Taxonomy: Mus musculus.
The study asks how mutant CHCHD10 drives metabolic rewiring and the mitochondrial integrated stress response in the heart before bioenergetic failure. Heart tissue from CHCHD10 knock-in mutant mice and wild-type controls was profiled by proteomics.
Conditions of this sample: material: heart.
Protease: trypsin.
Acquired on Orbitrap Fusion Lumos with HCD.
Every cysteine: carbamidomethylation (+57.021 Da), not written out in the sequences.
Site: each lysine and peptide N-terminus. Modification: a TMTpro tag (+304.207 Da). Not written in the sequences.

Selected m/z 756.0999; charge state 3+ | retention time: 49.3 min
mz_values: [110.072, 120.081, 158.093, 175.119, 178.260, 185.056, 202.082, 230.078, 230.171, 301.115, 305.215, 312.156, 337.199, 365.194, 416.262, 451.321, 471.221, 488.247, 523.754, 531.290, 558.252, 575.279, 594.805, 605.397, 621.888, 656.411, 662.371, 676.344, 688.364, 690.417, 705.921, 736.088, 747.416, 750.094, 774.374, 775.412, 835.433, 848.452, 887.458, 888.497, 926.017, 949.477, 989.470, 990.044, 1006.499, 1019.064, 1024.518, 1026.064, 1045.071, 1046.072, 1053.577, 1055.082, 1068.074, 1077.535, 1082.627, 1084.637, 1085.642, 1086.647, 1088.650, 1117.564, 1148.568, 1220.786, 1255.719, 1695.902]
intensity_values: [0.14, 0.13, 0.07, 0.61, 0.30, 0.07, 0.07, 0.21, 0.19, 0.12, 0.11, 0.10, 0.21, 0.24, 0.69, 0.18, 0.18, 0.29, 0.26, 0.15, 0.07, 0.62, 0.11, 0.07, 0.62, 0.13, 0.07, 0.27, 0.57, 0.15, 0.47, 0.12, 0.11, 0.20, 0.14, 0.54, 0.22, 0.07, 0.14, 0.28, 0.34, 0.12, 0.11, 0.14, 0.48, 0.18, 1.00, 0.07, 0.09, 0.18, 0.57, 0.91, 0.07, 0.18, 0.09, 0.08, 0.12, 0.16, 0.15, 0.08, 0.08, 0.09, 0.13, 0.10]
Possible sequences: {"KALAIDHLNEDQLR plus a sodium ion in place of a proton (+21.982 Da), site not determined": "high"}
Taxon: Mus musculus
Neutral mass: 2265.278 Da
Peak assignments: 1024.518 [y8], 416.262 [y3], 621.888 [b6++], 175.119 [y1], 1006.499 [y8-H2O], 926.017 [b11++], 365.194 [internal HLN], 750.094 [precursor-H2O+++], 690.417 [b7++], 531.290 [y4], 774.374 [y6], 887.458 [y7], 990.044 [b12++], 110.072 [immonium H], 305.215 [cleaved tag], 158.093 [y1-NH3]